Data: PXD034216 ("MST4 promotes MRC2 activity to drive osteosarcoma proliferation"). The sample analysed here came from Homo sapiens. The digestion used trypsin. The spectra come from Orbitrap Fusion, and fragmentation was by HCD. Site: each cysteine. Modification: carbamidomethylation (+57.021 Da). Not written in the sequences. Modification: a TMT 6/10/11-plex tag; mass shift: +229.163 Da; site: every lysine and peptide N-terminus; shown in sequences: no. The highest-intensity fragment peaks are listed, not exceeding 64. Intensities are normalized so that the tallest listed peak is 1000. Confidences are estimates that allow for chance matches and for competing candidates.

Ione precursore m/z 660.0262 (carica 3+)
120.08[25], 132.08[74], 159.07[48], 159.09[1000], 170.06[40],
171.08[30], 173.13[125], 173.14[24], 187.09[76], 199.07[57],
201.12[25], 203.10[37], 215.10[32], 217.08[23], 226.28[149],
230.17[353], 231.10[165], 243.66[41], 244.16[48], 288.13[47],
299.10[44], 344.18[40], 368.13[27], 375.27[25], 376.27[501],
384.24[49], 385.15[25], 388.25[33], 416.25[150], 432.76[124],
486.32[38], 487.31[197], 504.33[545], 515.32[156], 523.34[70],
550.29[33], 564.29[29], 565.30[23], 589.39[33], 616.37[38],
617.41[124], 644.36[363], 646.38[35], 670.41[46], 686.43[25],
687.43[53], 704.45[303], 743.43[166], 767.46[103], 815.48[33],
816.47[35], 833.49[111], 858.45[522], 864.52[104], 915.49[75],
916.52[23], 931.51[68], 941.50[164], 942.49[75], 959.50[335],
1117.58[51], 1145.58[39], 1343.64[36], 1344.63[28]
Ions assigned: [(376.27, "y1"), (504.33, "y2"), (617.41, "y3"), (704.45, "y4"), (833.49, "y5"), (416.25, "b1"), (515.32, "b2"), (644.36, "b3"), (743.43, "b4"), (858.45, "b5"), (959.50, "b6"), (1145.58, "b7"), (486.32, "y2-H2O"), (487.31, "y2-NH3"), (244.16, "y2-NH3++"), (687.43, "y4-NH3"), (815.48, "y5-H2O"), (816.47, "y5-NH3"), (1343.64, "b9-H2O"), (388.25, "a1"), (616.37, "a3"), (931.51, "a6"), (1117.58, "a7"), (173.13, "int(SL-CO)"), (199.07, "int(DT-H2O)"), (201.12, "int(SL)"), (215.10, "int(VD)"), (217.08, "int(DT)"), (288.13, "int(TW)"), (159.09, "immonium W"), (230.17, "whole tag")]
Best hit: WVEVDTWESLQK (99%)
Calculated monoisotopic mass: 1977.0613 Da
Precursor mass error: -2.3 ppm
Backbone bonds with an ion: 11 of 11
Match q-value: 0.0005
Protein: Nicotinamide/nicotinic acid mononucleotide adenylyltransferase 1 (NMNAT1, Q9HAN9)
Position in protein: 79-90
Protein's organism: Homo sapiens
Residues the ladder does not order: none